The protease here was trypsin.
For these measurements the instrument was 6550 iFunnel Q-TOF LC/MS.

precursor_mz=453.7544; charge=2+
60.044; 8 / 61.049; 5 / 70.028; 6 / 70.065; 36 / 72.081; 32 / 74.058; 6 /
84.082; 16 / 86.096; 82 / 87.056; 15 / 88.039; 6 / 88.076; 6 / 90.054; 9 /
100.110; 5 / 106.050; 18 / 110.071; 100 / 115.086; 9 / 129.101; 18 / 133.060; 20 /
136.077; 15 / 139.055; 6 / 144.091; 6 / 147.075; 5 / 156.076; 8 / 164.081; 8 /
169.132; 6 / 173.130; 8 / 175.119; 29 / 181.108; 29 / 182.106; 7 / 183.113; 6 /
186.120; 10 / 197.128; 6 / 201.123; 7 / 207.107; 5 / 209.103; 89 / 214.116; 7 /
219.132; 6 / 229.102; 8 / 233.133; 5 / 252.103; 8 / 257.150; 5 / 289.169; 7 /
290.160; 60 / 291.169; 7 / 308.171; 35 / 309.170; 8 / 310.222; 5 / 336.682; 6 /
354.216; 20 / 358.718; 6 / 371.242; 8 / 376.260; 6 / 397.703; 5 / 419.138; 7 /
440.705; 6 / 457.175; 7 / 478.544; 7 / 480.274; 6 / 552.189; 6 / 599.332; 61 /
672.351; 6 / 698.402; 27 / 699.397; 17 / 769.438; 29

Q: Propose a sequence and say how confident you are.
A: {"HAVPMPVR": "almost certain"}

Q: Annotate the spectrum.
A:
ion	m/z
imm(P)	70.07
imm(V)	72.08
imm(H)	110.07
VP-CO internal	169.13
y1	175.12
a2	181.11
VP internal	197.13
b2	209.10
PM internal	229.10
b3-H2O	290.16
b3	308.17
y3-NH3	354.22
y3	371.24
y5	599.33
y6	698.40
y7	769.44

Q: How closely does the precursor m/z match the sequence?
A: The mass error is +4.1 ppm, as the calculated m/z is 453.7525.

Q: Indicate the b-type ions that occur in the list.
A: b2 and b3.